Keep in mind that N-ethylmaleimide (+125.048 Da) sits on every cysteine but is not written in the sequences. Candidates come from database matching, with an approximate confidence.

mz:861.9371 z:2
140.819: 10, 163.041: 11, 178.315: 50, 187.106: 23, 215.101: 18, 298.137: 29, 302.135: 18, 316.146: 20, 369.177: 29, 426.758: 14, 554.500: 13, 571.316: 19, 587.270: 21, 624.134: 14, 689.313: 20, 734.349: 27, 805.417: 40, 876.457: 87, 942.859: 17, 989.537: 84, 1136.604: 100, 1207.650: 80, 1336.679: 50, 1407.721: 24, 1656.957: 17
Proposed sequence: DVTAEAFIAAYSSHLK
Certainty: 99%
PTMs: none
Molecular formula: C78H119N19O25
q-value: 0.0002
Neutral mass: 1721.860 Da
Residues whose order the peaks leave open: D1-V2, A10-Y11, S12-K16
Assignments: 571.316 -> y5, 805.417 -> y7, 876.457 -> y8, 989.537 -> y9, 1136.604 -> y10, 1207.650 -> y11, 1336.679 -> y12, 1407.721 -> y13, 215.101 -> b2, 316.146 -> b3, 587.270 -> b6, 298.137 -> b3-H2O, 369.177 -> b4-H2O, 187.106 -> a2, 302.135 -> internal TAE

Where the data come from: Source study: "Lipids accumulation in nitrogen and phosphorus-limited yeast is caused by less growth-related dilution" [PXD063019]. Organisms in this study: Yarrowia lipolytica and Rhodotorula toruloides. Experimental condition: strain: IFO0880; material: cells; method: label-free data-dependent acquisition, Orbitrap Fusion Lumos. Protease: trypsin. The technique used to fragment the peptides was HCD.